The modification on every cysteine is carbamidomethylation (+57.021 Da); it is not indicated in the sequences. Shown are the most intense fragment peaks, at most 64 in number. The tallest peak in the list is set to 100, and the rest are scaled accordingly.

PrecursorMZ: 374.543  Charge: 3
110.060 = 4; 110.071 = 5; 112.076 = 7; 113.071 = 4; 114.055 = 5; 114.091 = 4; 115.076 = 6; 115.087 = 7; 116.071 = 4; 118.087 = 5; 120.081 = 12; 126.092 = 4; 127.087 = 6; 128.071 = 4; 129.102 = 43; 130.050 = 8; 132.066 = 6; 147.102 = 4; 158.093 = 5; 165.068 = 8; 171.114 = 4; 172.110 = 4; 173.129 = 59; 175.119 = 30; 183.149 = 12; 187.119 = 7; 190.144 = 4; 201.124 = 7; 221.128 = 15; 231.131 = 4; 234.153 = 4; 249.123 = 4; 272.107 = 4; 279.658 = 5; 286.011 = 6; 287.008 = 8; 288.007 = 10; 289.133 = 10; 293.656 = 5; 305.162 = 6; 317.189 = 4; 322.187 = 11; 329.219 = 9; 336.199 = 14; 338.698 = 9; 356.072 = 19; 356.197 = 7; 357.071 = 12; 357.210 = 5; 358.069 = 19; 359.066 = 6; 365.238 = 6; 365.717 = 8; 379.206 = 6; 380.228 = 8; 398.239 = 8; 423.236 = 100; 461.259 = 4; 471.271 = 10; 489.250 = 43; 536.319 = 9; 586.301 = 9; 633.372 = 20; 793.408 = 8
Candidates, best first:
- SLKCPITFR | 0.99
Monoisotopic mass: 1120.6063 Da; Intensity explained: 52%; Bond coverage: 7 of 8; Order taken from the database: S1-L2
Ion assignments: imm(F) 120.081, y1-NH3+ 158.093, a2+ 173.129, y1+ 175.119, b2+ 201.124, int(TF-CO) 221.128, int(TF) 249.123, int(KC) 289.133, b5++ 293.656, y2-NH3+ 305.162, y5++ 317.189, y2+ 322.187, b3+ 329.219, y3+ 423.236, y7++ 461.259, b4+ 489.250, y4+ 536.319, b5+ 586.301, y5+ 633.372, y6+ 793.408

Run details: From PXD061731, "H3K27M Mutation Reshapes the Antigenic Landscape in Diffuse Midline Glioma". Organism(s): Homo sapiens. Digestion: none; peptides measured without protease treatment. How were the spectra acquired? On Orbitrap Exploris 480, using HCD.